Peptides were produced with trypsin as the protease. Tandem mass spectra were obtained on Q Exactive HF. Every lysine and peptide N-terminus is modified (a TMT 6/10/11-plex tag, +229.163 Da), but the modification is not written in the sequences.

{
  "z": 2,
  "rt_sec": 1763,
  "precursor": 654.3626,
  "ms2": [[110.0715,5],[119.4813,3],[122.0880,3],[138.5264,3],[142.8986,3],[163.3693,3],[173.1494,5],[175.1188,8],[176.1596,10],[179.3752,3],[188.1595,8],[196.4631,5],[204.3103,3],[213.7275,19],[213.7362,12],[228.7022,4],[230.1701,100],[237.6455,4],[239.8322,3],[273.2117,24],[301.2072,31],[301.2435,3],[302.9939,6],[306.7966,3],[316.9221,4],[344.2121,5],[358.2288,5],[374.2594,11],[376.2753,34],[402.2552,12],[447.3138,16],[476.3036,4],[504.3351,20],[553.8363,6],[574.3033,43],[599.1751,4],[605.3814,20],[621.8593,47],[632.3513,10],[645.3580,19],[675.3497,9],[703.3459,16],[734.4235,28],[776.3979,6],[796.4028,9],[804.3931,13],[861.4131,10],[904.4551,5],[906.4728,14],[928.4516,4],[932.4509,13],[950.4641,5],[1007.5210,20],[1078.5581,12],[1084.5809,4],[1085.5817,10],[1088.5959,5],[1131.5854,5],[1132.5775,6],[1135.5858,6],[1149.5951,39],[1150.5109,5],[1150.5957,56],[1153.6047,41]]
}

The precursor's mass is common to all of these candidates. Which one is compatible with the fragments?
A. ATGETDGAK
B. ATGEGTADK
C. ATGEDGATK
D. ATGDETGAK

Answer: D

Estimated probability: 0.99
Matched peaks:
230.17  intact tag
273.21  a1
301.21  b1
374.26  a2
376.28  y1
402.26  b2
447.31  y2
504.34  y3
574.30  b4
605.38  y4
645.36  precursor-H2O++
675.35  a5
703.35  b5
734.42  y5
776.40  a6
804.39  b6
861.41  b7
904.46  a8
906.47  y7
932.45  b8
1007.52  y8